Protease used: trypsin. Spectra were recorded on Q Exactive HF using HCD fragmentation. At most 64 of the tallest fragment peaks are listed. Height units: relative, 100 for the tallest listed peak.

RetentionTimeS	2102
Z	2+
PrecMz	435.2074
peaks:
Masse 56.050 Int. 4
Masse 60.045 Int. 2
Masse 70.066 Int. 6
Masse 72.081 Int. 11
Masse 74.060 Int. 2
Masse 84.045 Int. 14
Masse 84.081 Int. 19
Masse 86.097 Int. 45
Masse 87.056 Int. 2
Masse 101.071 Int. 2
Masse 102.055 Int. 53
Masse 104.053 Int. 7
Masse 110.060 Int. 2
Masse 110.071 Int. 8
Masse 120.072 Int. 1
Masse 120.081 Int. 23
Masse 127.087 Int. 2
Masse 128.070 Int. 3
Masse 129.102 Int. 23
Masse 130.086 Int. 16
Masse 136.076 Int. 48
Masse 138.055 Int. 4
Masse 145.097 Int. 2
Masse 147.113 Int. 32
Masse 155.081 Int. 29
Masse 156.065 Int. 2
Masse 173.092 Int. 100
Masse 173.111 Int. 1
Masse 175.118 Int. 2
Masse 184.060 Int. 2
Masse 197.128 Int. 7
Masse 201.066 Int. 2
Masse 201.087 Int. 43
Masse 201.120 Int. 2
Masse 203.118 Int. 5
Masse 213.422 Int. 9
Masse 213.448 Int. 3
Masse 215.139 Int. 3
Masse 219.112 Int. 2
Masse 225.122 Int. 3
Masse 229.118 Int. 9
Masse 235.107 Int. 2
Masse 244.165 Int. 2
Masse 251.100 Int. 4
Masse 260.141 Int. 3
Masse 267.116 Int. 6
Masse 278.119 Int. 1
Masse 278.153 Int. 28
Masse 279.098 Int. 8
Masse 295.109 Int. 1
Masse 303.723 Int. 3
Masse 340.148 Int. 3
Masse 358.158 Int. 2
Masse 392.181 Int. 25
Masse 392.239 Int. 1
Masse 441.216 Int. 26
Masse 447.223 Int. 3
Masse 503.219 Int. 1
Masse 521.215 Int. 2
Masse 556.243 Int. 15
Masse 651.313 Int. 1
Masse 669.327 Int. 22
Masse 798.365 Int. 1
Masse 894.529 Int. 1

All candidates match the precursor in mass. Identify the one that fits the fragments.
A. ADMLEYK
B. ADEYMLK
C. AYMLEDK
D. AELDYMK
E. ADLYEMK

Answer: D
b and y ions with a match: 2 for A, 2 for B, 3 for C, 7 for D and 3 for E.

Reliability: very strong
Fragment assignments:
- Imm-E-H2O, 84.045
- Imm-K-NH3, 84.081
- Imm-L/I, 86.097
- Imm-E, 102.055
- Imm-M, 104.053
- y1-H2O, 129.102
- y1-NH3, 130.086
- Imm-Y, 136.076
- y1, 147.113
- a2, 173.092
- b2, 201.087
- int. LD, 229.118
- int. DY-CO, 251.100
- y2-H2O, 260.141
- int. YM-CO, 267.116
- y2, 278.153
- int. DY, 279.098
- int. YM, 295.109
- int. ELD-H2O, 340.148
- int. ELD, 358.158
- int. LDY, 392.181
- y3, 441.216
- y4, 556.243
- y5-H2O, 651.313
- y5, 669.327
- y6, 798.365